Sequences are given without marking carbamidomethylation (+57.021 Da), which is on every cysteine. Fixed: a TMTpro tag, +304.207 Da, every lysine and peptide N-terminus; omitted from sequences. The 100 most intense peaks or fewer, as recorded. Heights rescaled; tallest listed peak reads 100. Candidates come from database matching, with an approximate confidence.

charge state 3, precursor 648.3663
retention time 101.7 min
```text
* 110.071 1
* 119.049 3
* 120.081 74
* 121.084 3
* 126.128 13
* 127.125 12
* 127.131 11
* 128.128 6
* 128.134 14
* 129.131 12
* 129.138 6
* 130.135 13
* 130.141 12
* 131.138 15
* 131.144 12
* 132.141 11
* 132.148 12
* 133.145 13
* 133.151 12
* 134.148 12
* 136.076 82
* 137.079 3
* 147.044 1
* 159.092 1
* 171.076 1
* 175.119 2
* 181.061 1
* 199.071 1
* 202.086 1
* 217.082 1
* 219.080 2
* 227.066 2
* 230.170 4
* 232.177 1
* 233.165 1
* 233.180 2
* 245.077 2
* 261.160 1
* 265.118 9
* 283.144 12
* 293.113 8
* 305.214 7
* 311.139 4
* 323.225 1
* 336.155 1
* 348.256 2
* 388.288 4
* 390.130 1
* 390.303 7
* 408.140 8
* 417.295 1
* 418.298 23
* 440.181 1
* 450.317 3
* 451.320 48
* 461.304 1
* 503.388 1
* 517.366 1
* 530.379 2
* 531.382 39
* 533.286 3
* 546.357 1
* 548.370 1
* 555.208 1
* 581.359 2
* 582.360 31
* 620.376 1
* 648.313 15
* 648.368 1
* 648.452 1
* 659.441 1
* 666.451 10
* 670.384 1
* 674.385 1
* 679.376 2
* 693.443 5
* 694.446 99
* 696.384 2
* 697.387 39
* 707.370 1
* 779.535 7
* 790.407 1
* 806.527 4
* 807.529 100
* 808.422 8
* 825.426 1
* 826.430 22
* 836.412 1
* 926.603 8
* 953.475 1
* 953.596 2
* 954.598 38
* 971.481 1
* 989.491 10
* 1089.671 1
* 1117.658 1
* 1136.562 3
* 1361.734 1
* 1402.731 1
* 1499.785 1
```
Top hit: ILYLFYEDMK [almost certain]
PTMs: only the fixed ones; Formula: C81[13C]14H145N13[15N]4O23S; Backbone bonds with an ion: 9 of 9; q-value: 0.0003; Precursor neutral mass: 1942.077 Da; Stretches of unproven order: none
Annotation: 451.32 y1, 582.36 y2, 697.39 y3, 826.43 y4, 989.49 y5, 1136.56 y6, 418.30 b1, 531.38 b2, 694.45 b3, 807.53 b4, 954.60 b5, 1117.66 b6, 1361.73 b8, 679.38 y3-H2O, 808.42 y4-H2O, 971.48 y5-H2O, 390.30 a1, 503.39 a2, 666.45 a3, 779.54 a4, 926.60 a5, 1089.67 a6, 648.37 parent 3+, 217.08 internal ED-CO, 227.07 internal ED-H2O, 233.17 internal LF-CO, 245.08 internal ED, 261.16 internal LF, 265.12 internal YE-CO, 283.14 internal FY-CO, 293.11 internal YE, 311.14 internal FY, 390.13 internal YED-H2O, 408.14 internal YED, 440.18 internal FYE, 555.21 internal FYED, 120.08 Imm-F, 136.08 Imm-Y, 305.21 intact tag, 126.13 tag reporter, 127.13 tag reporter, 127.13 tag reporter, 128.13 tag reporter, 128.13 tag reporter, 129.13 tag reporter, 129.14 tag reporter, 130.14 tag reporter, 130.14 tag reporter, 131.14 tag reporter, 131.14 tag reporter, 132.14 tag reporter, 132.15 tag reporter, 133.15 tag reporter, 133.15 tag reporter, 134.15 tag reporter, 121.08 Imm-F isotope, 137.08 Imm-Y isotope

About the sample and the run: The sample material stems from Rattus norvegicus. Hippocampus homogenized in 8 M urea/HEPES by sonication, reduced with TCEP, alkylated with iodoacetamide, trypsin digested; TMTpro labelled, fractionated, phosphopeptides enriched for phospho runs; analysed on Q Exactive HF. Conditions of this sample: material: hippocampus; time: young adult (8 weeks old at start); tmt mix: ethanol gavage and water gavage rats; fraction: 20. Peptides were produced with trypsin as the protease. The mass spectrometer was Q Exactive HF.